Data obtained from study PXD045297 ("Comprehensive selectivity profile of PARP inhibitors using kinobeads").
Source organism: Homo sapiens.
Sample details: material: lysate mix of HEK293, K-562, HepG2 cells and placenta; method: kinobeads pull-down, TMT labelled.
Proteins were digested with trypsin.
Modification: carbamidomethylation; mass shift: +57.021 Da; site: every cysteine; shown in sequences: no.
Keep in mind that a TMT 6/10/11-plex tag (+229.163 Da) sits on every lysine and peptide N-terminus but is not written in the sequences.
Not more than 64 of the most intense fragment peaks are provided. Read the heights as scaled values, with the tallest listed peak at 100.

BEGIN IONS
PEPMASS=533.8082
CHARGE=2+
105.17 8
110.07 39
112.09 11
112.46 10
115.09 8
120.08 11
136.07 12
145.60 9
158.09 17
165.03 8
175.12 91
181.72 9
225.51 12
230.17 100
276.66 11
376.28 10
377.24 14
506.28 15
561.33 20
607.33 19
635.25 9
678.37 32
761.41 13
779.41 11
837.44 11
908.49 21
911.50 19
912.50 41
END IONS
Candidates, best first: {"FETATLR": 0.99}
PTMs: only the fixed ones; Precursor neutral mass: 1065.602 Da; Residues the ladder does not order: none
Peak labels:
y1+: 175.12
y5+: 561.33
b1+: 377.24
b2+: 506.28
b3+: 607.33
b4+: 678.37
b5+: 779.41
y1-NH3+: 158.09
imm. R-NH3: 112.09
imm. F: 120.08
intact tag: 230.17